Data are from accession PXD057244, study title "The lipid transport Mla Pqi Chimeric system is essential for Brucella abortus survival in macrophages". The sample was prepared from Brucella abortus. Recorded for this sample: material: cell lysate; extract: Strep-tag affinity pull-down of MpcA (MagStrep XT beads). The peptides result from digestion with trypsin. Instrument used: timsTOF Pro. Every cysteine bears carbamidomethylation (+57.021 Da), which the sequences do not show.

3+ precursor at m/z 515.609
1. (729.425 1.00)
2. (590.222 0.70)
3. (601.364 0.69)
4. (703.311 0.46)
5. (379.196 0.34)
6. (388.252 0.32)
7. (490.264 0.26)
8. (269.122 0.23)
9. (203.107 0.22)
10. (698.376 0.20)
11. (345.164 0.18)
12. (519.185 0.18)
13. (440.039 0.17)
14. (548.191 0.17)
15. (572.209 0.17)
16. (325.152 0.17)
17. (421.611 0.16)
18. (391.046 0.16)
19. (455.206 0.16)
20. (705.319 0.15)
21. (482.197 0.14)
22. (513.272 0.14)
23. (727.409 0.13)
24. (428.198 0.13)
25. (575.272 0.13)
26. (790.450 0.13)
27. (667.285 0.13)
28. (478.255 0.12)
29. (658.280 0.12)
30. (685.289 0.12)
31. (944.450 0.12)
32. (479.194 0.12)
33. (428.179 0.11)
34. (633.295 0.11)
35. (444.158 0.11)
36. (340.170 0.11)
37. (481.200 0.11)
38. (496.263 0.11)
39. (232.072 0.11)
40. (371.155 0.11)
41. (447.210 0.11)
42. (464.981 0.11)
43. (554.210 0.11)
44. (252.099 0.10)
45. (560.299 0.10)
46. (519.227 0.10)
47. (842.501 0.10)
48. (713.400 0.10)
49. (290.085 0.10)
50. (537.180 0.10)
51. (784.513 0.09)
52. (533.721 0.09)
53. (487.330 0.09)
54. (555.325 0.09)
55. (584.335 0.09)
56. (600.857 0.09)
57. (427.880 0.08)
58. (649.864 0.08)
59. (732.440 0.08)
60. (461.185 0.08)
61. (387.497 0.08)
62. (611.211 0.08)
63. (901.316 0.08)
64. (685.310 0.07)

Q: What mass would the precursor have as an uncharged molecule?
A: The expression (m/z − 1.00728) × 3 evaluates to 1543.805 Da.

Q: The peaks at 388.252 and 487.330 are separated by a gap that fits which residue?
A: The two peaks differ by 99.078; this matches valine (V), residue mass 99.068.

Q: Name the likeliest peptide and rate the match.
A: TEQCALIQNVVAAK (99%)

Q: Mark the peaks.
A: 388.252 = y4+; 487.330 = y5+; 519.185 = b4+; 572.209 = b5-H2O+; 584.335 = y6-NH3+; 590.222 = b5+; 601.364 = y6+; 685.289 = b6-H2O+; 703.311 = b6+; 729.425 = y7+; 842.501 = y8+; 944.450 = b8+